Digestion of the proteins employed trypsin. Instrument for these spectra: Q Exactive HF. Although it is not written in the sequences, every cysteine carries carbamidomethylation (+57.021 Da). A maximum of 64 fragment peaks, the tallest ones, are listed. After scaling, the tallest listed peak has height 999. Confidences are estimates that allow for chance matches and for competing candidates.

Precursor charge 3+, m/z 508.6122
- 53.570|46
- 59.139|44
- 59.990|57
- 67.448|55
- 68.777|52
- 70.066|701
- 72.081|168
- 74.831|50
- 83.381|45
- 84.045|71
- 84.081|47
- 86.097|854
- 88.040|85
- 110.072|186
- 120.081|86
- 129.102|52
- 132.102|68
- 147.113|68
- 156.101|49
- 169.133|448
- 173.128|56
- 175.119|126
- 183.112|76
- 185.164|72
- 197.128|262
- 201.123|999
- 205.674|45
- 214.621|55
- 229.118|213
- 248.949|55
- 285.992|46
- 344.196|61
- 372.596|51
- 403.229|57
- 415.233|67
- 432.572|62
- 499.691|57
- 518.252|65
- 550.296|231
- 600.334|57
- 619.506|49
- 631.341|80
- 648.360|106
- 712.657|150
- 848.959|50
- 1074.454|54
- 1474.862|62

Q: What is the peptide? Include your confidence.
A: DLPVFALHLDLDR
How sure: very high, 99%

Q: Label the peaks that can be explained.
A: y1 175.119, y3 403.229, y4 518.252, y5 631.341, y9^2 550.296, y11^2 648.360, y11^3 432.572, b2 229.118, a1 88.040, a2 201.123, internal-PV-28 169.133, internal-PV 197.128, internal-PVF 344.196, internal-PVFA 415.233, Imm-P 70.066, Imm-V 72.081, Imm-L/I 86.097, Imm-H 110.072, Imm-F 120.081